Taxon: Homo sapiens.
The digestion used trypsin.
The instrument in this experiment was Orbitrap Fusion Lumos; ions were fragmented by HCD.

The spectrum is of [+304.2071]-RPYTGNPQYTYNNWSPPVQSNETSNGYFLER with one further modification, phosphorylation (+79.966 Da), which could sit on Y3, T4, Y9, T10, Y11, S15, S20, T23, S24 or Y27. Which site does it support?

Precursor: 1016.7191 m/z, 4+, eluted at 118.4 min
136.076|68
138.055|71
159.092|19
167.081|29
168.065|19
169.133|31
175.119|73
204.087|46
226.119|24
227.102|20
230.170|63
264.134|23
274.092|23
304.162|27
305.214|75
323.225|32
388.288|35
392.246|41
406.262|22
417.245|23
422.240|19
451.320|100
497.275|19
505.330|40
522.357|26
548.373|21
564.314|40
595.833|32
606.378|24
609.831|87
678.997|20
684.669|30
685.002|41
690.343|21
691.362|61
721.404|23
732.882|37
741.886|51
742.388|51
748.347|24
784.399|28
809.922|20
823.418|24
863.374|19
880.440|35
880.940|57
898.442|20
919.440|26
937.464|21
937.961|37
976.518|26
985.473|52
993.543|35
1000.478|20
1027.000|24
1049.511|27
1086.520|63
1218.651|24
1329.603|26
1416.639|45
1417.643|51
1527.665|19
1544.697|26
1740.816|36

The assignment to S15 agrees with b(11)++ at 823.418 and b(13)++ at 937.464, while the assignment to Y11 does not. The ions b(10)++ at 741.886, b(11)++ at 823.418 and b(13)++ at 937.464 fit S15 and not T10. y(16)++ at 919.440, y(13) at 1544.697 and y(15) at 1740.816: consistent with S15, not with S20. The answer is S15, corresponding to [+304.2071]-RPYTGNPQYTYNNWS[+79.9663]PPVQSNETSNGYFLER.

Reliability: 0.99
Peak annotations: {"Imm-Y": 136.076, "Imm-W": 159.092, "y(1)": 175.119, "internal PQ": 226.119, "y(2)": 304.162, "tag ion": 305.214, "y(3)": 417.245, "internal PPVQ": 422.240, "b(6)++": 497.275, "y(4)": 564.314, "b(8)++": 609.831, "b(9)++": 691.362, "b(10)-H2O++": 732.882, "b(10)++": 741.886, "b(10)++ iso1": 742.388, "y(6)": 784.399, "b(11)++": 823.418, "b(12)++": 880.440, "b(12)++ iso1": 880.940, "y(7)": 898.442, "y(16)++": 919.440, "b(13)++": 937.464, "b(13)++ iso1": 937.961, "b(6)-NH3": 976.518, "y(8)": 985.473, "b(6)": 993.543, "y(9)": 1086.520, "b(8)": 1218.651, "y(11)": 1329.603, "y(12)": 1416.639, "y(12) iso1": 1417.643, "y(13)-NH3": 1527.665, "y(13)": 1544.697, "y(15)": 1740.816}